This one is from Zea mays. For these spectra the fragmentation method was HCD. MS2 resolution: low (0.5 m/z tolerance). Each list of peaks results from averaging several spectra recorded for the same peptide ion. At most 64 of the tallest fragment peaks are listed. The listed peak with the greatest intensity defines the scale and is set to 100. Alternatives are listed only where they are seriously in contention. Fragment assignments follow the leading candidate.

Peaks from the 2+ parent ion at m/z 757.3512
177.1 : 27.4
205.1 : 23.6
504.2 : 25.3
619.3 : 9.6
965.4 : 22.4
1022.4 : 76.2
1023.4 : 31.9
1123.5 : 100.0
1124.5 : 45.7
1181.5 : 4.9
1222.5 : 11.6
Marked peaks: 504.2 -> y(4), 619.3 -> y(5) +D, 965.4 -> y(8) +SVC[+57.0215], 1022.4 -> y(9) +G, 1123.5 -> y(10) +T, 1222.5 -> y(11) +V, 205.1 -> b(2) +GF, 177.1 -> a(2), 1023.4 -> y(9) M+1, 1124.5 -> y(10) M+1
Sequence: GFSVTGSVC[+57.0215]DLSER, 99%
Modified residues: carbamidomethylation on C9
Theoretical neutral mass: 1512.6879 Da
Explained intensity: 99%
Bond coverage: 7 of 13